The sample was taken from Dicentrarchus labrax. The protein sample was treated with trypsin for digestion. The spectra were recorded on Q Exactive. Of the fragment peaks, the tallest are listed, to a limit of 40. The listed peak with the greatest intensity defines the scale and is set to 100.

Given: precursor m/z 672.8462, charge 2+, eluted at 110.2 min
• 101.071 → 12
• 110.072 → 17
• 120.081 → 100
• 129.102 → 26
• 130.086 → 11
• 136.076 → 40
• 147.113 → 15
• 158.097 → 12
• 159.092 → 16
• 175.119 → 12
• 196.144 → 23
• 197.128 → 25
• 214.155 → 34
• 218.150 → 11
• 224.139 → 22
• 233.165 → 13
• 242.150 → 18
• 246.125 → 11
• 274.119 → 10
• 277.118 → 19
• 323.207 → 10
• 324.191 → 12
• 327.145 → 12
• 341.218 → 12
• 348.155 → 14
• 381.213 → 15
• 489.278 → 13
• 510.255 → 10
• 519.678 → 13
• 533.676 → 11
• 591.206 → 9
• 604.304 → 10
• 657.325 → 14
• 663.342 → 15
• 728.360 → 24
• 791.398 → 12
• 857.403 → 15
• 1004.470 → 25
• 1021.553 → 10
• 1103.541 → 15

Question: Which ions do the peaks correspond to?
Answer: y1+ +K = 147.113; y2+ +A = 218.150; y3+ +Y = 381.213; y4+ +E = 510.255; y5+ +F = 657.325; y6+ +A = 728.360; y7+ +E = 857.403; y8+ +F = 1004.470; y9+ +V = 1103.541; b2+ +QL = 242.150; b3+ +V = 341.218; y1-H2O+ = 129.102; y1-NH3+ = 130.086; b2-H2O+ = 224.139; b3-H2O+ = 323.207; b3-NH3+ = 324.191; a1+ = 101.071; a2+ = 214.155; internal-FE = 277.118; internal-FEA = 348.155; imm F = 120.081; imm Y = 136.076

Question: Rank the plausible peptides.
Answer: {"QLVFEAFEYAK": "secure, 99%"}

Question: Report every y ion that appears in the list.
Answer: y1, y2, y3, y4, y5, y6, y7, y8 and y9.

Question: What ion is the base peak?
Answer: The peak at m/z 120.081 comes from imm F, that is, the immonium ion of phenylalanine.

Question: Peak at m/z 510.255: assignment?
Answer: At m/z 510.255: y4+, corresponding to the last 4 residues (EYAK), charge 1+.

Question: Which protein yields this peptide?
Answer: Regulator of microtubule dynamics protein 1 (rmdn1, A0A8C4HJA3), residues 142 to 152 (not unique: other genes encoding it, 1).